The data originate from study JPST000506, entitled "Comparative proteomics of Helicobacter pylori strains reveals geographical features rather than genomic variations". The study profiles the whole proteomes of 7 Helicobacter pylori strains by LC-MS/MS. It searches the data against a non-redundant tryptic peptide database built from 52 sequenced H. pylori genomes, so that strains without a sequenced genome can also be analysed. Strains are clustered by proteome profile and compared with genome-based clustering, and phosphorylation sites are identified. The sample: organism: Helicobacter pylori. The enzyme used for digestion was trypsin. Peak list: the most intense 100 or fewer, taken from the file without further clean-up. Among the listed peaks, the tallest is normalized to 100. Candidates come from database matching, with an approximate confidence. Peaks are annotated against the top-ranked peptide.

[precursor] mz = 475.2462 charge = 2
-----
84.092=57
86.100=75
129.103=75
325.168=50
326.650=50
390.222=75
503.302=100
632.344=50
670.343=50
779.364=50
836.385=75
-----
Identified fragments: 503.302 is y5, 836.385 is y8, 779.364 is y7, 632.344 is y6
Plausible peptides:
1. LGM(ox)EIGSAR - 99%
Modifications: oxidation on M3; Formula: C38H68N12O14S; Calculated monoisotopic mass: 948.4699 Da; Precursor error: +8.4 ppm; Neutral mass: 948.478 Da; Order not shown by the fragments: I5-R9